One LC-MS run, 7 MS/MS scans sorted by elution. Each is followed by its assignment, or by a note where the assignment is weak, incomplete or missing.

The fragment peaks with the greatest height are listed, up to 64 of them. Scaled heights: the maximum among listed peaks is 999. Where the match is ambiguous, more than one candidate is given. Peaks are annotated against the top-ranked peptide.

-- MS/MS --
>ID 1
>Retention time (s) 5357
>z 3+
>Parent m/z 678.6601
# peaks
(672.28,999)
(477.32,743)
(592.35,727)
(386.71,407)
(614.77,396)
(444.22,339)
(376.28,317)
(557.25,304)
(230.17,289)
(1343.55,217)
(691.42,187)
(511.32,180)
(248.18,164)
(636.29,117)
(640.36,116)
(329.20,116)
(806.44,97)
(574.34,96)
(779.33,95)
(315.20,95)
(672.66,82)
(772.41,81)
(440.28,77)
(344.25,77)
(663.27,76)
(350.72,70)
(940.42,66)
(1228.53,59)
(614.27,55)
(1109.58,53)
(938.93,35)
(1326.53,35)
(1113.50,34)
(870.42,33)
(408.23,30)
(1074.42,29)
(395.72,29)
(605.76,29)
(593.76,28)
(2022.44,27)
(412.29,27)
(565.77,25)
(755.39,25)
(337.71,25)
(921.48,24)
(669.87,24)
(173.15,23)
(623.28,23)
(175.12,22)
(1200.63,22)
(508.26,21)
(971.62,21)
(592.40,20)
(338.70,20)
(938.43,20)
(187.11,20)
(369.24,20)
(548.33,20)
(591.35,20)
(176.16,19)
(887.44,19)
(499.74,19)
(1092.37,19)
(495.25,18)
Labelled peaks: 376.28 (y1 +K[+229.1629]); 477.32 (y2 +T); 592.35 (y3 +D); 691.42 (y4 +V); 806.44 (y5 +D); 921.48 (y6 +D); 329.20 (b4++); 772.41 (b5 +D); 386.71 (b5++); 887.44 (b6 +D); 444.22 (b6++); 499.74 (b7++ +E[-18.0106]); 1113.50 (b8 +D); 557.25 (b8++); 1228.53 (b9 +D); 614.77 (b9++); 1343.55 (b10 +D); 672.28 (b10++); 779.33 (b12++ +VD); 574.34 (y3-H2O); 440.28 (b2-NH3); 511.32 (b3-NH3); 640.36 (b4-NH3); 755.39 (b5-NH3); 870.42 (b6-NH3); 605.76 (b9-H2O++); 1326.53 (b10-NH3); 663.27 (b10-H2O++); 672.66 (precursor-H2O+++); 230.17 (intact tag)
Putative peptide: [+229.1629]-RAAEDDE[-18.0106]DDDVDTK[+229.1629], likely; [+229.1629]-RAAEDDED[-18.0106]DDVDTK[+229.1629], unlikely

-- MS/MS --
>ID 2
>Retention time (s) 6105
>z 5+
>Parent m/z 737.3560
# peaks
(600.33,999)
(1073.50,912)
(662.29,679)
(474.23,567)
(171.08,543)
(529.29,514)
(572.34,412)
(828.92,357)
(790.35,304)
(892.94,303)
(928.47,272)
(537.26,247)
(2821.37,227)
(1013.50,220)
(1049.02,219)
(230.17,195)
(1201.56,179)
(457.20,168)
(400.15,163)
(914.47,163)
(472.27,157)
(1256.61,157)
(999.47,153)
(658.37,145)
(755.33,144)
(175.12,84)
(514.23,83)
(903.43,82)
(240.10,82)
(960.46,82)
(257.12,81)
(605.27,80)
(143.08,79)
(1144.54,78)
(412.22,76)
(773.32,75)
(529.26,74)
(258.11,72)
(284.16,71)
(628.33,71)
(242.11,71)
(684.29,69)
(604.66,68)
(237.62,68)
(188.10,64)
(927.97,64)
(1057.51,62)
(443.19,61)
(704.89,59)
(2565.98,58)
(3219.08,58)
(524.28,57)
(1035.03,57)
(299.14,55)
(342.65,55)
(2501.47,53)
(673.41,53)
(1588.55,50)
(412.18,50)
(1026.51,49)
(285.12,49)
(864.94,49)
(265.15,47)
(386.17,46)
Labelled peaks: 175.12 (y1 +R); 474.23 (y4 +P[+15.9949]GE); 237.62 (y4++); 605.27 (y5 +M); 662.29 (y6 +G); 790.35 (y7 +Q); 903.43 (y8 +L); 960.46 (y9 +G); 1073.50 (y10 +P[+15.9949]); 537.26 (y10++); 1144.54 (y11 +A); 1201.56 (y12 +G); 472.27 (b3 +[+229.1629]-GAN); 529.29 (b4 +G); 600.33 (b5 +A); 999.47 (b9); 828.92 (b14++); 892.94 (b16++ +AG); 928.47 (b17++ +A); 1013.50 (b19++ +P[+15.9949]G); 1049.02 (b20++ +A); 457.20 (y4-NH3); 773.32 (y7-NH3); 572.34 (a5); 143.08 (int(P[+15.9949]G-CO)); 171.08 (int(P[+15.9949]G)); 240.10 (int(P[+15.9949]GS-H2O)); 242.11 (int(GAP[+15.9949])); 257.12 (int(QGA)); 258.11 (int(P[+15.9949]GS)); 284.16 (int(P[+15.9949]GL)); 285.12 (int(P[+15.9949]GN)); 299.14 (int(GAP[+15.9949]G)); 386.17 (int(P[+15.9949]GSQ)); 400.15 (int(P[+15.9949]GND)); 412.18 (int(P[+15.9949]GAP[+15.9949]G)); 412.22 (int(P[+15.9949]GLQ)); 443.19 (int(P[+15.9949]GSQG)); 514.23 (int(P[+15.9949]GSQGA)); 230.17 (intact tag)
Putative peptide: [+229.1629]-GANGAP[+15.9949]GNDGAK[+229.1629]GDAGAP[+15.9949]GAP[+15.9949]GSQGAP[+15.9949]GLQGMP[+15.9949]GER, likely

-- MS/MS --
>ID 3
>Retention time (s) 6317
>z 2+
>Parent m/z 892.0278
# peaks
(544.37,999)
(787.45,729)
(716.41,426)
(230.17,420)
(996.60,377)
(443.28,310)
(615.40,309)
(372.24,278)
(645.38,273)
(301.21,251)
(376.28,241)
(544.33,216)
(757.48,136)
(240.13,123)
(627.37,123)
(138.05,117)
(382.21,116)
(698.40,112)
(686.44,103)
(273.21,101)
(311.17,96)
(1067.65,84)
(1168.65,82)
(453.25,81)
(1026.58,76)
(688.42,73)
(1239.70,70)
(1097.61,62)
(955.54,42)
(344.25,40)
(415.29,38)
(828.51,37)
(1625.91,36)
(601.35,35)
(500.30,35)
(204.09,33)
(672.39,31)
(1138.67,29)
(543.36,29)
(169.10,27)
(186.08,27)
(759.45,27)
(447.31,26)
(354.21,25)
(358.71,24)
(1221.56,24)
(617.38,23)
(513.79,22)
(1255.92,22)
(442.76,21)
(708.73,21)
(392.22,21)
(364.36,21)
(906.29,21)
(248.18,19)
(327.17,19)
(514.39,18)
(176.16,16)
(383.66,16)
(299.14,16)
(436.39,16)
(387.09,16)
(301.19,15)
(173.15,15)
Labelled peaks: 376.28 (y1 +K[+229.1629]); 447.31 (y2 +A); 544.37 (y3 +P); 615.40 (y4 +A); 686.44 (y5 +A); 757.48 (y6 +A); 828.51 (y7 +A); 996.60 (y9 +PA); 1067.65 (y10 +A); 1138.67 (y11 +A); 301.21 (b1 +[+229.1629]-A); 372.24 (b2 +A); 443.28 (b3 +A); 544.33 (b4 +T); 645.38 (b5 +T); 716.41 (b6 +A); 787.45 (b7 +A); 955.54 (b9 +PA); 1026.58 (b10 +A); 1097.61 (b11 +A); 1168.65 (b12 +A); 1239.70 (b13 +A); 627.37 (b5-H2O); 698.40 (b6-H2O); 273.21 (a1); 344.25 (a2); 415.29 (a3); 617.38 (a5); 688.42 (a6); 169.10 (int(AP)); 240.13 (int(AAP)); 311.17 (int(AAPA)); 382.21 (int(PAAAA)); 453.25 (int(PAAAAA)); 230.17 (intact tag)
Putative peptide: [+229.1629]-AAATTAAPAAAAAPAK[+229.1629], confident
Chemical formula: C73[13C]8H137N19[15N]2O23 | Theoretical neutral mass: 1782.0405 Da | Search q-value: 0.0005

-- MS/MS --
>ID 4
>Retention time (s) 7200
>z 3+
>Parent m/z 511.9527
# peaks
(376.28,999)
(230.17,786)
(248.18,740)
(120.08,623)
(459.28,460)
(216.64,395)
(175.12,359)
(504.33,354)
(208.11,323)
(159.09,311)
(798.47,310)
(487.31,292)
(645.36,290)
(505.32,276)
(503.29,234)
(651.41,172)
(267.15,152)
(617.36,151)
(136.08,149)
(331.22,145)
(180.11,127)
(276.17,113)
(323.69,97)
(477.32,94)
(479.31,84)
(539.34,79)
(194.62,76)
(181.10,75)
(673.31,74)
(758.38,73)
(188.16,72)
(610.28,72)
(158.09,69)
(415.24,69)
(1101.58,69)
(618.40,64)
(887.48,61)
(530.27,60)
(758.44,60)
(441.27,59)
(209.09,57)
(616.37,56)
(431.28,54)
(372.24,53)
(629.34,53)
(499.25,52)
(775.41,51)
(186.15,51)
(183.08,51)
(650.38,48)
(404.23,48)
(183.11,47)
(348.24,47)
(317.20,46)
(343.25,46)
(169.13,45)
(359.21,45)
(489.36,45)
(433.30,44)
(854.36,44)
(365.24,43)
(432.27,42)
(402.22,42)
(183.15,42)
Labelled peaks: 175.12 (y1 +R); 432.27 (y3 +TR); 216.64 (y3++); 323.69 (y5++ +VD); 775.41 (y6 +E); 331.22 (b1 +[+229.1629]-T); 459.28 (b2 +Q); 645.36 (b3 +W); 758.44 (b4 +I); 887.48 (b5 +E); 1101.58 (b7 +VD); 158.09 (y1-NH3); 415.24 (y3-NH3); 530.27 (y4-NH3); 629.34 (y5-NH3); 758.38 (y6-NH3); 441.27 (b2-H2O); 431.28 (a2); 617.36 (a3); 159.09 (Imm-W); 230.17 (intact tag)
Putative peptide: [+229.1629]-TQWIEVDTRR at M+1, confident
Chemical formula: C64[13C]4H110N19[15N]O20 | Theoretical neutral mass: 1531.8310 Da | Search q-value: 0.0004

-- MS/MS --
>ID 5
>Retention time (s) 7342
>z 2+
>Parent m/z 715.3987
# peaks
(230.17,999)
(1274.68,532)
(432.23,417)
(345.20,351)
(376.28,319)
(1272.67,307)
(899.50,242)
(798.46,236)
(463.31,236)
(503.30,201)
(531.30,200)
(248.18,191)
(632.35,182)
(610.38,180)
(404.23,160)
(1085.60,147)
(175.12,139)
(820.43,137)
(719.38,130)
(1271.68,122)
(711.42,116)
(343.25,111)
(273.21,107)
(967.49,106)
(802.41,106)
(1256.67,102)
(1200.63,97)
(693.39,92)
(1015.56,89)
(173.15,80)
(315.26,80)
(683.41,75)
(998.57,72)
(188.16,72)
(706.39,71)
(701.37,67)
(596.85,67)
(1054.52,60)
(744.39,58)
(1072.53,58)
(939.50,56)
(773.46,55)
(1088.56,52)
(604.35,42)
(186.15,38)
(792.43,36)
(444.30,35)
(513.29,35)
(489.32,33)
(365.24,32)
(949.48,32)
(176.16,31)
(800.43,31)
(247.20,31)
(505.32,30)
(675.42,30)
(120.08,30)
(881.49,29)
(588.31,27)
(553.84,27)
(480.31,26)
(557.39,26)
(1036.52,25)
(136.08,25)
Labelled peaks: 376.28 (y1 +K[+229.1629]); 463.31 (y2 +S); 610.38 (y3 +F); 711.42 (y4 +T); 798.46 (y5 +S); 899.50 (y6 +T); 998.57 (y7 +V); 1085.60 (y8 +S); 345.20 (b1 +[+229.1629]-D); 432.23 (b2 +S); 531.30 (b3 +V); 632.35 (b4 +T); 719.38 (b5 +S); 820.43 (b6 +T); 967.49 (b7 +F); 1054.52 (b8 +S); 881.49 (y6-H2O); 513.29 (b3-H2O); 701.37 (b5-H2O); 802.41 (b6-H2O); 949.48 (b7-H2O); 1036.52 (b8-H2O); 404.23 (a2); 503.30 (a3); 604.35 (a4); 792.43 (a6); 939.50 (a7); 706.39 (precursor-H2O++); 120.08 (Imm-F); 230.17 (intact tag)
Putative peptide: [+229.1629]-DSVTSTFSK[+229.1629], confident
Chemical formula: C57[13C]8H106N12[15N]2O21 | Theoretical neutral mass: 1428.7866 Da | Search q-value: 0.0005

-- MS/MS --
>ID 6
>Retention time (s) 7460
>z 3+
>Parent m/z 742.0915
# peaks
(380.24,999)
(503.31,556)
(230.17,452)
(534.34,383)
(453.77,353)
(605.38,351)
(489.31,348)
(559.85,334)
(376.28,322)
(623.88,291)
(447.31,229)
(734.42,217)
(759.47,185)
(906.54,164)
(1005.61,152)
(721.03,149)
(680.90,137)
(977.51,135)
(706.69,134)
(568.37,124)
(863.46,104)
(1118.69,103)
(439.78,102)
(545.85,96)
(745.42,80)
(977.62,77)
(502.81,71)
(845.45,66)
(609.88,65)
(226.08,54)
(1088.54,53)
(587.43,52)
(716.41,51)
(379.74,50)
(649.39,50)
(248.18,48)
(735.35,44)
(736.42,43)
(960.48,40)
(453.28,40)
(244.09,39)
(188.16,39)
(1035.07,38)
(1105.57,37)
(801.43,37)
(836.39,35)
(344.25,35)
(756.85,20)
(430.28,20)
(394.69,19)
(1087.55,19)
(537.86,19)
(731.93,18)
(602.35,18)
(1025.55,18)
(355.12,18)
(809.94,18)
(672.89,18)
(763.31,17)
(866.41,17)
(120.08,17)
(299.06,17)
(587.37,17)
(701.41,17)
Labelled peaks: 376.28 (y1 +K[+229.1629]); 447.31 (y2 +A); 534.34 (y3 +S); 605.38 (y4 +A); 734.42 (y5 +E); 863.46 (y6 +E); 977.51 (y7 +N); 1105.57 (y8 +Q); 587.43 (b1 +[+229.1629]-K[+229.1629]); 759.47 (b3 +GD); 380.24 (b3++); 906.54 (b4 +F); 453.77 (b4++); 1005.61 (b5 +V); 503.31 (b5++); 1118.69 (b6 +L); 559.85 (b6++); 623.88 (b7++ +Q); 680.90 (b8++ +N); 745.42 (b9++ +E); 809.94 (b10++ +E); 845.45 (b11++ +A); 430.28 (y2-NH3); 587.37 (y4-H2O); 716.41 (y5-H2O); 960.48 (y7-NH3); 1087.55 (y8-H2O); 1088.54 (y8-NH3); 736.42 (b9-H2O++); 801.43 (b10-NH3++); 977.62 (a5); 226.08 (int(NE-H2O)); 244.09 (int(NE)); 120.08 (Imm-F); 230.17 (intact tag)
Putative peptide: [+229.1629]-K[+229.1629]GDFVLQNEEASAK[+229.1629] at M+1, confident
Chemical formula: C90[13C]12H166N21[15N]3O30 | Theoretical neutral mass: 2222.2515 Da | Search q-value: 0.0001

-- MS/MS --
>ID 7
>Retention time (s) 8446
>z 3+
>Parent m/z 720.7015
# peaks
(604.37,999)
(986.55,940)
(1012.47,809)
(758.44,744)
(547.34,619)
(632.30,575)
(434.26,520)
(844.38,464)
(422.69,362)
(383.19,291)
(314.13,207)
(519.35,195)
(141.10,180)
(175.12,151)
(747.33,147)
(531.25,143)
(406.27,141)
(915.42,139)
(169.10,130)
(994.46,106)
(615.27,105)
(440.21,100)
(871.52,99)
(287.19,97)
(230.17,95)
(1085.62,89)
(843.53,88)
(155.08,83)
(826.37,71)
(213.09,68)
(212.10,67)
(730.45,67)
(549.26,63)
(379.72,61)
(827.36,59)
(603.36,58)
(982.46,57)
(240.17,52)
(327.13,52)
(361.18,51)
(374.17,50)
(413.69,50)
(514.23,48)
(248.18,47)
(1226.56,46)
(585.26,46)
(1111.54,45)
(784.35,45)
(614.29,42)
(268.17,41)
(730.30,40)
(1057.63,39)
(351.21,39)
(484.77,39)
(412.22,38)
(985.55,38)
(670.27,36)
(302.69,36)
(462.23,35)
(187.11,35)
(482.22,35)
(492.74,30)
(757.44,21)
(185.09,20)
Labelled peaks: 175.12 (y1 +R); 361.18 (y3 +GE); 462.23 (y4 +T); 287.19 (b1 +[+229.1629]-G); 434.26 (b2 +F); 547.34 (b3 +I); 604.37 (b4 +G); 758.44 (b6 +PG); 585.26 (y11-NH3++); 406.27 (a2); 519.35 (a3); 730.45 (a6); 212.10 (int(GPG)); 268.17 (int(IGP)); 383.19 (int(DVPA)); 230.17 (intact tag)
Putative peptide: [+229.1629]-GFIGPGVDVPAPDMNTGER at M+2, probable
Chemical formula: C91[13C]4H149N24[15N]O30S | Theoretical neutral mass: 2157.0727 Da | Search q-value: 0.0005

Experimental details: The sample was taken from Homo sapiens. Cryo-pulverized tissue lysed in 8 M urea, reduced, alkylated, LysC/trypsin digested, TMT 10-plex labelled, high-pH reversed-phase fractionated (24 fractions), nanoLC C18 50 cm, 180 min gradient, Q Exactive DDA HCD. Experimental condition: material: lung tissue; clinical group: never-smoker lung adenocarcinoma without EGFR or ALK alteration; extract: tryptic peptides, high-pH reversed-phase fraction, global proteome; fraction: 21. The peptides come from proteins digested with trypsin. MS/MS on Q Exactive, fragmentation by HCD.